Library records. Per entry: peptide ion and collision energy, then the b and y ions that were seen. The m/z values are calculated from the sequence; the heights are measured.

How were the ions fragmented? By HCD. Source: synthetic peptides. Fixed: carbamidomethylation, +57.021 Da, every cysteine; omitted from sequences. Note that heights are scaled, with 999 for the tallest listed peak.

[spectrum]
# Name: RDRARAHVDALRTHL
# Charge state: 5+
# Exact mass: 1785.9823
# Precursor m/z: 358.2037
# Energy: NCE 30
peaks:
{132.102, 350} y(1)
{214.622, 80} b(3)(2+)
{219.130, 40} b(5)(3+)
{250.140, 30} b(4)(2+)
{269.161, 80} y(2)
{272.135, 180} b(2)
{288.495, 160} b(7)(3+)
{321.518, 60} b(8)(3+)
{359.860, 999} b(9)(3+)
{370.208, 50} y(3)
{383.539, 210} b(10)(3+)
{413.233, 80} y(7)(2+)
{421.234, 40} b(11)(3+)
{432.239, 150} b(7)(2+)
{453.925, 50} y(12)(3+)
{462.767, 30} y(8)(2+)
{473.268, 70} b(12)(3+)
{481.773, 40} b(8)(2+)
{506.950, 40} b(13)(3+)
{526.310, 50} y(4)
{539.287, 170} b(9)(2+)
{574.805, 70} b(10)(2+)
{631.347, 60} b(11)(2+)
{825.458, 40} y(7)

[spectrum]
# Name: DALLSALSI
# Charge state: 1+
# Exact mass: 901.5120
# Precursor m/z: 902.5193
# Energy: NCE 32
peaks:
{187.071, 184} b(2)
{219.134, 112} y(2)
{300.155, 999} b(3)
{332.218, 41} y(3)
{413.239, 296} b(4)
{490.287, 10} y(5)
{500.271, 173} b(5)
{571.309, 387} b(6)
{603.371, 20} y(6)
{684.393, 92} b(7)
{771.425, 20} b(8)

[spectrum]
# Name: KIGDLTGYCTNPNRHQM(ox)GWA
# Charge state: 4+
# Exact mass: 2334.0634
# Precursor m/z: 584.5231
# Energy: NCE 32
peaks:
{242.186, 40} b(2)
{276.134, 60} y(2)
{299.208, 40} b(3)
{314.687, 50} b(6)(2+)
{333.156, 20} y(3)
{373.158, 10} y(6)(2+)
{414.235, 440} b(4)
{480.191, 20} y(4)
{496.547, 60} y(12)(3+)
{527.319, 589} b(5)
{550.902, 30} y(13)(3+)
{555.268, 40} b(10)(2+)
{556.756, 320} y(9)(2+)
{608.250, 50} y(5)
{613.778, 160} y(10)(2+)
{628.366, 150} b(6)
{664.302, 509} y(11)(2+)
{685.388, 669} b(7)
{744.317, 999} y(12)(2+)
{745.309, 340} y(6)
{825.849, 170} y(13)(2+)
{848.451, 180} b(8)
{854.359, 360} y(14)(2+)
{864.418, 20} b(15)(2+)
{901.410, 20} y(7)
{904.883, 30} y(15)(2+)
{1112.505, 100} y(9)

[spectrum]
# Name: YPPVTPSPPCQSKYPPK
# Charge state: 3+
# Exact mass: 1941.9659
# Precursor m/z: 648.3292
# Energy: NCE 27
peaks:
{147.113, 50} y(1)
{244.166, 40} y(2)
{261.123, 250} b(2)
{341.218, 180} y(3)
{358.176, 20} b(3)
{457.245, 40} b(4)
{504.282, 30} y(4)
{558.292, 50} b(5)
{601.305, 350} y(10)(2+)
{644.821, 40} y(11)(2+)
{693.348, 310} y(12)(2+)
{720.353, 40} b(13)(2+)
{742.377, 50} b(7)
{743.872, 250} y(13)(2+)
{793.406, 40} y(14)(2+)
{841.932, 999} y(15)(2+)
{890.459, 50} y(16)(2+)
{1007.498, 20} y(8)
{1104.551, 40} y(9)
{1201.603, 70} y(10)
{1385.688, 80} y(12)
{1486.736, 20} y(13)

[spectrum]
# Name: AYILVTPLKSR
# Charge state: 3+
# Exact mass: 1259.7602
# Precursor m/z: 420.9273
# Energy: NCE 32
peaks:
{175.119, 55} y(1)
{235.108, 318} b(2)
{252.169, 22} y(4)(2+)
{262.151, 55} y(2)
{300.695, 560} y(5)(2+)
{348.192, 22} b(3)
{351.219, 340} y(6)(2+)
{390.246, 154} y(3)
{400.753, 66} y(7)(2+)
{457.295, 154} y(8)(2+)
{503.330, 143} y(4)
{513.837, 55} y(9)(2+)
{600.383, 999} y(5)
{701.430, 615} y(6)
{800.499, 593} y(7)
{913.583, 143} y(8)

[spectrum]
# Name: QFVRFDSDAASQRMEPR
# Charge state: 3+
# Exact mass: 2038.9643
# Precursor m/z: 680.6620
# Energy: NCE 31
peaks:
{175.119, 100} y(1)
{272.172, 999} y(2)
{276.134, 20} b(2)
{401.214, 10} y(3)
{498.233, 20} b(8)(2+)
{523.264, 440} y(9)(2+)
{531.304, 10} b(4)
{532.255, 40} y(4)
{624.294, 140} y(11)(2+)
{681.807, 60} y(12)(2+)
{754.866, 40} b(13)(2+)
{755.341, 90} y(13)(2+)
{793.399, 80} b(6)
{820.386, 30} b(14)(2+)
{884.907, 569} b(15)(2+)
{933.434, 20} b(16)(2+)
{995.458, 160} b(8)
{1066.495, 10} b(9)

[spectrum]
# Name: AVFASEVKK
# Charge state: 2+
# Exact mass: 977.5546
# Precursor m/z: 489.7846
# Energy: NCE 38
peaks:
{147.113, 220} y(1)
{171.113, 649} b(2)
{275.208, 759} y(2)
{295.679, 10} y(5)(2+)
{318.181, 170} b(3)
{331.198, 30} y(6)(2+)
{374.276, 410} y(3)
{404.732, 110} y(7)(2+)
{454.266, 10} y(8)(2+)
{503.319, 100} y(4)
{590.351, 749} y(5)
{661.388, 849} y(6)
{808.456, 999} y(7)
{907.525, 30} y(8)

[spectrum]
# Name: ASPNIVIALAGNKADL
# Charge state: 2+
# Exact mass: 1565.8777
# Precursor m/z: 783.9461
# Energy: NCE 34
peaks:
{132.102, 125} y(1)
{159.076, 166} b(2)
{247.129, 208} y(2)
{370.172, 583} b(4)
{446.261, 708} y(4)
{483.256, 833} b(5)
{560.304, 291} y(5)
{582.325, 416} b(6)
{617.325, 999} y(6)
{688.362, 916} y(7)
{695.409, 166} b(7)
{704.912, 83} y(14)(2+)
{748.428, 42} y(15)(2+)
{766.446, 166} b(8)
{801.446, 624} y(8)
{872.484, 999} y(9)
{879.530, 42} b(9)
{985.568, 833} y(10)
{1084.636, 666} y(11)
{1197.720, 125} y(12)
{1311.763, 83} y(13)
{1408.816, 83} y(14)

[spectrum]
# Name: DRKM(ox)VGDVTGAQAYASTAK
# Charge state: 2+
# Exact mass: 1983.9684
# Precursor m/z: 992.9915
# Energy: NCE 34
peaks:
{147.113, 440} y(1)
{218.150, 626} y(2)
{272.135, 203} b(2)
{319.198, 626} y(3)
{400.230, 135} b(3)
{406.230, 999} y(4)
{477.267, 762} y(5)
{538.264, 102} b(10)(2+)
{547.266, 119} b(4)
{573.782, 203} b(11)(2+)
{637.812, 610} b(12)(2+)
{640.330, 525} y(6)
{646.334, 102} b(5)
{673.330, 626} b(13)(2+)
{703.356, 102} b(6)
{711.367, 339} y(7)
{754.862, 237} b(14)(2+)
{790.380, 186} b(15)(2+)
{818.383, 542} b(7)
{839.426, 119} y(8)
{910.463, 102} y(9)
{917.451, 186} b(8)
{919.939, 85} b(18)(2+)
{935.478, 237} y(18)(2+)
{967.484, 220} y(10)
{1018.499, 102} b(9)
{1068.532, 186} y(11)
{1075.520, 85} b(10)
{1146.557, 203} b(11)
{1167.600, 288} y(12)
{1274.616, 169} b(12)
{1282.627, 119} y(13)
{1339.649, 102} y(14)
{1345.653, 169} b(13)
{1508.716, 102} b(14)
{1579.753, 68} b(15)

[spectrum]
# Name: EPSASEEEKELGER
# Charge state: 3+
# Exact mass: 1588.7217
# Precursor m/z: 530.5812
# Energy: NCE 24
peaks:
{181.095, 80} y(3)(2+)
{361.183, 140} y(3)
{366.206, 30} y(6)(2+)
{430.727, 40} y(7)(2+)
{474.267, 60} y(4)
{495.249, 60} y(8)(2+)
{559.770, 170} y(9)(2+)
{603.286, 999} y(10)(2+)
{638.804, 230} y(11)(2+)
{682.320, 719} y(12)(2+)
{730.847, 10} y(13)(2+)
{731.405, 10} y(6)

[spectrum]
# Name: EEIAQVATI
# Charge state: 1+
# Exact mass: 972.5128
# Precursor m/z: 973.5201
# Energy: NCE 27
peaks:
{233.150, 70} y(2)
{259.092, 430} b(2)
{304.187, 30} y(3)
{372.177, 529} b(3)
{403.255, 40} y(4)
{443.214, 440} b(4)
{531.314, 140} y(5)
{571.272, 769} b(5)
{602.351, 90} y(6)
{670.341, 999} b(6)
{741.378, 390} b(7)
{842.425, 210} b(8)

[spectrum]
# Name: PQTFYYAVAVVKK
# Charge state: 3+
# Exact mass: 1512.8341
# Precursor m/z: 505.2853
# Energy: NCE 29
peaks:
{147.113, 110} y(1)
{226.119, 140} b(2)
{237.176, 10} y(4)(2+)
{272.694, 140} y(5)(2+)
{275.208, 160} y(2)
{322.229, 200} y(6)(2+)
{327.166, 130} b(3)
{357.747, 120} y(7)(2+)
{374.276, 190} y(3)
{439.279, 70} y(8)(2+)
{473.345, 370} y(4)
{474.235, 200} b(4)
{520.811, 40} y(9)(2+)
{544.382, 999} y(5)
{594.345, 20} y(10)(2+)
{637.298, 559} b(5)
{643.450, 539} y(6)
{644.869, 120} y(11)(2+)
{708.898, 30} y(12)(2+)
{714.487, 450} y(7)
{800.361, 340} b(6)
{871.398, 330} b(7)
{877.551, 100} y(8)
{970.467, 40} b(8)
{1040.614, 40} y(9)
{1041.504, 10} b(9)

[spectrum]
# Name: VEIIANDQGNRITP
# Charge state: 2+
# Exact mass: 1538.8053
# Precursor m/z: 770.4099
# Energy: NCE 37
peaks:
{116.071, 120} y(1)
{217.118, 70} y(2)
{229.118, 999} b(2)
{342.202, 310} b(3)
{455.286, 20} b(4)
{486.303, 30} y(4)
{600.346, 20} y(5)
{657.368, 100} y(6)
{785.426, 310} y(7)
{900.453, 120} y(8)
{1014.496, 190} y(9)
{1085.533, 340} y(10)
{1198.617, 140} y(11)
{1210.617, 40} b(11)
{1311.702, 40} y(12)

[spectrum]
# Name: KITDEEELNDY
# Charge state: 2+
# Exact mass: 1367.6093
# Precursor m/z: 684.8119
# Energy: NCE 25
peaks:
{182.081, 659} y(1)
{242.186, 120} b(2)
{297.108, 909} y(2)
{343.234, 160} b(3)
{411.151, 320} y(3)
{423.198, 50} b(7)(2+)
{458.261, 120} b(4)
{479.740, 60} b(8)(2+)
{524.235, 110} y(4)
{536.761, 80} b(9)(2+)
{587.304, 210} b(5)
{594.275, 330} b(10)(2+)
{653.278, 130} y(5)
{716.346, 370} b(6)
{782.320, 40} y(6)
{845.389, 999} b(7)
{958.473, 909} b(8)
{1072.516, 599} b(9)
{1187.543, 440} b(10)